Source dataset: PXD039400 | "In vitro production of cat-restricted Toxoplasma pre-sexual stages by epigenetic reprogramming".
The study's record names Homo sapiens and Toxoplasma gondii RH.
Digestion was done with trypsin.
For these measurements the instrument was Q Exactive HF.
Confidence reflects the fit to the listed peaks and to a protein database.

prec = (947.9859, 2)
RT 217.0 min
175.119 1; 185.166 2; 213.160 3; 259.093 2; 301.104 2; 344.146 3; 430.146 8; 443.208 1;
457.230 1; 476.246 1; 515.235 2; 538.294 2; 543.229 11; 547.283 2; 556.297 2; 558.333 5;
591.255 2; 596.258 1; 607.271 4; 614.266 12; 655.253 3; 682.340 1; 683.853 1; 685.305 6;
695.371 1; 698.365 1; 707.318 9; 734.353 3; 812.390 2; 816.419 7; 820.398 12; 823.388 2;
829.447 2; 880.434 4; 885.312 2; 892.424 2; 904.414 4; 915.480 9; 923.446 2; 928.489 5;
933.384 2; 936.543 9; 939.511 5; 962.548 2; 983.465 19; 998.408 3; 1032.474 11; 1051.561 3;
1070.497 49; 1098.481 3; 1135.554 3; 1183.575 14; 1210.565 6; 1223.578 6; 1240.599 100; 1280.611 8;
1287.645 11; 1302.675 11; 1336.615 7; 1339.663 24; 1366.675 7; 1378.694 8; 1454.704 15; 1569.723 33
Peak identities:
y1 +R	175.119
y4 +TAE	476.246
y5 +A	547.283
y6 +C(+57.02)	707.318
y7 +I	820.398
y8 +Y	983.465
y9 +S	1070.497
y10 +L	1183.575
y11 +G	1240.599
y12 +V	1339.663
y13 +D	1454.704
y14 +D	1569.723
b2 +VL	213.160
b5 +LDD	556.297
y11-NH3	1223.578
b5-H2O	538.294
a2	185.166
LDD internal	344.146
LLDD internal	457.230
Peptide: VLLDDVGLSYIC(+57.02)ATAER, 0.99
Molecular formula: C82H135N21O28S
Calculated monoisotopic mass: 1893.9506 Da
Precursor mass error: +3.5 ppm
Matched intensity: 59%
Backbone bonds with an ion: 13 of 16
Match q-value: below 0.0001
Precursor neutral mass: 1893.957 Da
Residues the ladder does not order: V1-L2, T14-E16